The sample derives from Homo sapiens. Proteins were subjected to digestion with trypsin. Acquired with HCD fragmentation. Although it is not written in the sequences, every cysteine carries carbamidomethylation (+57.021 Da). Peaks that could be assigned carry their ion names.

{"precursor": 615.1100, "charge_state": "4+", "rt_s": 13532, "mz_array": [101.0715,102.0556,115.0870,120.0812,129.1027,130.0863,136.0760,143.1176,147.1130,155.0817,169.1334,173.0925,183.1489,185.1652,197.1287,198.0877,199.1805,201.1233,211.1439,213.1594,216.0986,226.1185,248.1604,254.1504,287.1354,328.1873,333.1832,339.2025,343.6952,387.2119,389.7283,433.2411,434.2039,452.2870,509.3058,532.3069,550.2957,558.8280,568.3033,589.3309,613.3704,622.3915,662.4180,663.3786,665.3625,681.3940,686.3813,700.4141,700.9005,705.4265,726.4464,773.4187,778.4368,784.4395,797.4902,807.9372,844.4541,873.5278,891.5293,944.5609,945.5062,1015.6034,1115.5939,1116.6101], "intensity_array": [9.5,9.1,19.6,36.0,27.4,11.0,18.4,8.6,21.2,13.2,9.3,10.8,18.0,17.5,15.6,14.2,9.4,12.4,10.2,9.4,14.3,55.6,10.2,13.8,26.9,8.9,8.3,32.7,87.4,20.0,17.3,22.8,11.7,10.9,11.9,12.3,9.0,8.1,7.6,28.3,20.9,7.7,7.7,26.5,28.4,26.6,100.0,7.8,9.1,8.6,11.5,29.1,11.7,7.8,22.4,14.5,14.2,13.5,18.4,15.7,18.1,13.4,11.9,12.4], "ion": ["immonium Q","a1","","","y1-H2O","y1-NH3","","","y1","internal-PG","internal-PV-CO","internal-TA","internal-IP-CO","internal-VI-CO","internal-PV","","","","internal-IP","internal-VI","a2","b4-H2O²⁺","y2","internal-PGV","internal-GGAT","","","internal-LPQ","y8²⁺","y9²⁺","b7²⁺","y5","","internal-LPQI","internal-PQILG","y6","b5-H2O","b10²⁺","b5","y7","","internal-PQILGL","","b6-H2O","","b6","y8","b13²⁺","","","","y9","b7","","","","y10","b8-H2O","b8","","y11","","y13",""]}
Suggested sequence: ENKPVIPLPQILGLTASPGVGGATK - 99%
Calculated monoisotopic mass: 2456.4003 Da
Share of listed intensity explained: 73%
Bonds covered: 16 of 24
Protein: Interferon-induced helicase C domain-containing protein 1 (IFIH1, Q9BYX4)
Residues: 474-498
Species: Homo sapiens
Measured neutral mass: 2456.411 Da